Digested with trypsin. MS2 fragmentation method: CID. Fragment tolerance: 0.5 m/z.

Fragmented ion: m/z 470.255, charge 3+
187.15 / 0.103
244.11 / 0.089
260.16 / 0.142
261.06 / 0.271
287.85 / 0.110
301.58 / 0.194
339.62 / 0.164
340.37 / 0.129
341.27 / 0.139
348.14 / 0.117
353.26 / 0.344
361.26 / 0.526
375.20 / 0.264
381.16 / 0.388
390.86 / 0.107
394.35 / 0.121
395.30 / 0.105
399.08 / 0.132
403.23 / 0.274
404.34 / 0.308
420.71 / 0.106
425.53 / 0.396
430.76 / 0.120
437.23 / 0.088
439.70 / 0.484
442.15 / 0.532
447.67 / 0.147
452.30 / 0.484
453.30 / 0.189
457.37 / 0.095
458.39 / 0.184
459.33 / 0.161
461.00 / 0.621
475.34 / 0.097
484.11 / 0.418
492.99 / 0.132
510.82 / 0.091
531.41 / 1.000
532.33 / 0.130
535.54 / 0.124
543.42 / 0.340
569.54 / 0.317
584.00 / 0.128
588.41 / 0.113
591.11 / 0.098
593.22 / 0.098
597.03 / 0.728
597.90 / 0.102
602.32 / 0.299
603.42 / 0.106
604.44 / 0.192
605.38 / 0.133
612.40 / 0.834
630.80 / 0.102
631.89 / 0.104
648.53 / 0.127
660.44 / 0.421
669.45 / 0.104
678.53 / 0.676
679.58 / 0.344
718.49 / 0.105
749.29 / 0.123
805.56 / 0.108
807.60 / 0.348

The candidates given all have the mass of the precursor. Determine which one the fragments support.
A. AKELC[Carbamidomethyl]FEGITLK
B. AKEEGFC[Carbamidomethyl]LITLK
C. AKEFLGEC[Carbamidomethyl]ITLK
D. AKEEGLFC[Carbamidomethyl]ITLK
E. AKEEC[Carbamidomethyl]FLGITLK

Which one? A, AKELC[Carbamidomethyl]FEGITLK. b and y ions matched in the spectrum: 16 for A, 7 for B, 5 for C, 8 for D and 8 for E.

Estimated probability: 0.99
Ion assignments: 260.16 y2 | 361.26 y3 | 531.41 y5 | 660.44 y6 | 807.60 y7 | 404.34 y7²⁺ | 484.11 y8²⁺ | 669.45 y11²⁺ | 442.15 b4 | 602.32 b5 | 375.20 b6²⁺ | 439.70 b7²⁺ | 631.89 b11²⁺ | 457.37 y4-NH3 | 532.33 y5 M+1 | 603.42 b5 M+1